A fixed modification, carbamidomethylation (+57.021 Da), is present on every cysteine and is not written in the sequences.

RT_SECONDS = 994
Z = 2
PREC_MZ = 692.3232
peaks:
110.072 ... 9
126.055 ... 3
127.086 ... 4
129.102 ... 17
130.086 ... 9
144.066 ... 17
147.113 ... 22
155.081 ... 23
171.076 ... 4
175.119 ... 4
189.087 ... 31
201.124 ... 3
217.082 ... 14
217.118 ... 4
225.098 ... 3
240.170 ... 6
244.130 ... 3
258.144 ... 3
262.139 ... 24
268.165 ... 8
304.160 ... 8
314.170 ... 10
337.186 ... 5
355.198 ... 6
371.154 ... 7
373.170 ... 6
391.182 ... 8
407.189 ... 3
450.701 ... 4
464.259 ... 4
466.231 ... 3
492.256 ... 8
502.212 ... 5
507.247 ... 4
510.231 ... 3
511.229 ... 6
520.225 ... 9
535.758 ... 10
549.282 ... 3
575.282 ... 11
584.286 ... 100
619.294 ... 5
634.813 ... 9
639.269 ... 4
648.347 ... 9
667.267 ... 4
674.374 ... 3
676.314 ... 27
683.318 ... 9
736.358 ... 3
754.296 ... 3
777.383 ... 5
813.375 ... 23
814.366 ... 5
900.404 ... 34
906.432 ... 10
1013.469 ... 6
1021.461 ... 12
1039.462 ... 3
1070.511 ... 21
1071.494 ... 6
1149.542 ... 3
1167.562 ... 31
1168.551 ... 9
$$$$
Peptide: DTPGLSHGVEEDK
Probability: 0.99
Calculated monoisotopic mass: 1382.6314 Da
Error: +0.3 ppm
Bond coverage: 12 of 12
Protein match: Acyl-CoA dehydrogenase, C-terminal domain protein (HMP0721_1528, E6MHP3)
Ion assignments: 147.113: y_1, 262.139: y_2, 391.182: y_3, 520.225: y_4, 619.294: y_5, 676.314: y_6, 813.375: y_7, 407.189: y_7^2+, 900.404: y_8, 450.701: y_8^2+, 507.247: y_9^2+, 1070.511: y_10, 535.758: y_10^2+, 1167.562: y_11, 584.286: y_11^2+, 634.813: y_12^2+, 217.082: b_2, 371.154: b_4, 129.102: y_1-H2O, 130.086: y_1-NH3, 244.130: y_2-H2O, 373.170: y_3-H2O, 502.212: y_4-H2O, 1149.542: y_11-H2O, 575.282: y_11-H2O^2+, 466.231: b_5-H2O, 189.087: a_2, 683.318: parent-H2O^2+, 127.086: internal PG-CO, 155.081: internal PG, 201.124: internal LS, 225.098: internal SH, 258.144: internal GLS, 268.165: internal PGL, 355.198: internal PGLS, 492.256: internal PGLSH, 110.072: H immonium

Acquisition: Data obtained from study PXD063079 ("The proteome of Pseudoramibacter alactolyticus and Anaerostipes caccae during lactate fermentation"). The study covers Anaerostipes caccae and Pseudoramibacter alactolyticus. Recorded for this sample: material: cells; time: mid-exponential phase. The digesting enzyme was trypsin. Acquisition: HCD on Q Exactive.